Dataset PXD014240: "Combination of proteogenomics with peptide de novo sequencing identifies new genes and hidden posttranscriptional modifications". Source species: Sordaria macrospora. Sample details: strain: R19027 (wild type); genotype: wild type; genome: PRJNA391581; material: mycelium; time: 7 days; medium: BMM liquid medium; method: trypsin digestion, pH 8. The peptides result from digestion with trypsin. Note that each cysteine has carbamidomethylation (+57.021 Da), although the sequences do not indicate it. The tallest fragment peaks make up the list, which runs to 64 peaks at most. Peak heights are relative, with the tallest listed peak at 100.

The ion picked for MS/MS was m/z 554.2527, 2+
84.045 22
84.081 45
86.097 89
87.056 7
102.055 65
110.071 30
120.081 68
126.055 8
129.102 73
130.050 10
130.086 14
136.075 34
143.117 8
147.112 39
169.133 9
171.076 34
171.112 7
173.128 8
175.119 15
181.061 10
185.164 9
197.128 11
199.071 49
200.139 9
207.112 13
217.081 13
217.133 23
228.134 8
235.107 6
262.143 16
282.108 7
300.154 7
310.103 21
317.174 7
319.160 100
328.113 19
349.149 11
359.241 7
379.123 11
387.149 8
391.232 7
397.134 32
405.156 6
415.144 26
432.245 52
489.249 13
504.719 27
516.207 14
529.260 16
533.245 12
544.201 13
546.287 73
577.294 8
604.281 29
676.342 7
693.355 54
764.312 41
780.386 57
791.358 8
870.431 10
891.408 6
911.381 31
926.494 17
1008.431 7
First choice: [-17.0265]-QSESFNIGDK (confidence 0.99)
Precursor mass error: +2.6 ppm
Explained intensity: 70%
Backbone bonds with an ion: 7 of 9
Observed mass: 1106.491 Da
Explained peaks: y1 147.112, y3 319.160, y4 432.245, y5 546.287, y6 693.355, y7 780.386, b2 199.071, b3 328.113, b4 415.144, y1-H2O 129.102, y1-NH3 130.086, y5-NH3 529.260, b2-H2O 181.061, b3-H2O 310.103, b4-H2O 397.134, b5-H2O 544.201, a1 84.045, a2 171.076, a4 387.149, internal IG-CO 143.117, internal IG 171.112, internal NI-CO 200.139, internal SF-CO 207.112, internal SE 217.081, internal NI 228.134, internal SF 235.107, internal SFN 349.149, K-NH3 immonium 84.081, L/I immonium 86.097, N immonium 87.056, E immonium 102.055, F immonium 120.081